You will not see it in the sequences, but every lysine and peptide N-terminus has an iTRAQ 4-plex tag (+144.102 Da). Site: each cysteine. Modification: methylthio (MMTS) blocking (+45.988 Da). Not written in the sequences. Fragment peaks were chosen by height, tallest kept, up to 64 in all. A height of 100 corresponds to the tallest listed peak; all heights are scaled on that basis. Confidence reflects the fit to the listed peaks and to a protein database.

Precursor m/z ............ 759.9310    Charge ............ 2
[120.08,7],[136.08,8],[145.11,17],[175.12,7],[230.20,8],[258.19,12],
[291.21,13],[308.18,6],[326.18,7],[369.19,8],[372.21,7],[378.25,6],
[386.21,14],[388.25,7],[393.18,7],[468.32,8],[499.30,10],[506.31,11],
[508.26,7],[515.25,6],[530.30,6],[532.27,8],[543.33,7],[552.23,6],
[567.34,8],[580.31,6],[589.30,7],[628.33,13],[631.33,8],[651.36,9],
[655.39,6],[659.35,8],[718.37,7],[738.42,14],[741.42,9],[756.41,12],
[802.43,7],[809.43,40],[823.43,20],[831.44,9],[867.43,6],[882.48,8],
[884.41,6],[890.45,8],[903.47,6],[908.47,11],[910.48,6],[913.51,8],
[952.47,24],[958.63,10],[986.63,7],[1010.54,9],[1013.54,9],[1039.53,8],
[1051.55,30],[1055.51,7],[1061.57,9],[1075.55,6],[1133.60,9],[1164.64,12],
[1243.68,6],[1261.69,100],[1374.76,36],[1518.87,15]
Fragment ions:
mz,ion
120.08,imm. F
145.11,intact tag
175.12,y1
230.20,a1
258.19,b1
468.32,b3
506.31,y4
631.33,y11²⁺
823.43,y7
952.47,y8
1051.55,y9
1164.64,y10
1243.68,y11-H2O
1261.69,y11
Best match: LPLVESTELFAR
Chance of being right: 0.99
Mods: only the fixed ones
Monoisotopic mass: 1517.8575 Da
Precursor error: -6.6 ppm
Explained intensity: 36%
Source protein: Histidine--tRNA ligase (hisS, A0A2W1JZY1)
Location: 44-55

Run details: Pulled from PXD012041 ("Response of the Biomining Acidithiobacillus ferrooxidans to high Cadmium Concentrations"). The sample material stems from Acidithiobacillus ferrooxidans ATCC 53993. Sample details: strain: ATCC 53993; material: cells; itraq mix: control (114), adapted to 100 mM CdSO4 (115), 60 min shock in 75 mM CdSO4 (116). Digestion: trypsin. The mass spectrometer was TripleTOF 5600.